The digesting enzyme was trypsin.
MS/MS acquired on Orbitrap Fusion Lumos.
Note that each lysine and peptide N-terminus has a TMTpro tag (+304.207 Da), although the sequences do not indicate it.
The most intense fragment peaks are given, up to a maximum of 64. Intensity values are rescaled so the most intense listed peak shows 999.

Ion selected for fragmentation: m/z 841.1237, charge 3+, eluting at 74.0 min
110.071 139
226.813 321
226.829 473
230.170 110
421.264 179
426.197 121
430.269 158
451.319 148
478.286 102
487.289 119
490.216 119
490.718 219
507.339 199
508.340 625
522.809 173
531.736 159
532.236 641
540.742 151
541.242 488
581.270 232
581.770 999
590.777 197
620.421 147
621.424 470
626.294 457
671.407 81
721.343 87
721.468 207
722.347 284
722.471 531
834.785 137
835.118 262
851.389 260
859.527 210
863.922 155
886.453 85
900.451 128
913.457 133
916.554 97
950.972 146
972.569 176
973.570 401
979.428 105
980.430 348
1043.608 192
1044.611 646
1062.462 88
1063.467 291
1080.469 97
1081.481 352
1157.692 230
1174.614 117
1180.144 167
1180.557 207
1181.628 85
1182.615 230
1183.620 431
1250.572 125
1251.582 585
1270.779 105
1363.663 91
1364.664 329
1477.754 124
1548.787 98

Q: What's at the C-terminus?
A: K = lysine.

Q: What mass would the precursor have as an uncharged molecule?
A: (m/z − 1.00728) × 3 = 2520.349 Da.

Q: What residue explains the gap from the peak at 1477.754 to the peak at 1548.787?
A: Observed 71.033, residue mass 71.037, matched to alanine (A).

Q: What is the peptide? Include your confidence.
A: GMNDEETVALIAGGHTLGK (confident, 99%)

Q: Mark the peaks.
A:
- imm(H), 110.07
- y5-H2O 2+, 421.26
- y5 2+, 430.27
- y1, 451.32
- y7-H2O 2+, 478.29
- y7 2+, 487.29
- y2, 508.34
- y8 2+, 522.81
- y3, 621.42
- y11 2+, 671.41
- b4, 722.35
- y4, 722.47
- precursor-H2O 3+, 835.12
- b5, 851.39
- y5, 859.53
- b15 2+, 900.45
- y6, 916.55
- b16 2+, 950.97
- y7, 973.57
- b6, 980.43
- y8, 1044.61
- b7-H2O, 1063.47
- b7, 1081.48
- y9, 1157.69
- b8, 1180.56
- b9, 1251.58
- y10, 1270.78
- b10, 1364.66
- b11, 1477.75
- b12, 1548.79

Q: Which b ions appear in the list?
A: b4, b5, b6, b7, b8, b9, b10, b11, b12, b15 and b16.

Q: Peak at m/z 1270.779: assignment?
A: m/z 1270.779 corresponds to y10, i.e. the last 10 residues (LIAGGHTLGK), charge 1+.

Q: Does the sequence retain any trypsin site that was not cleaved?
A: Count: 0.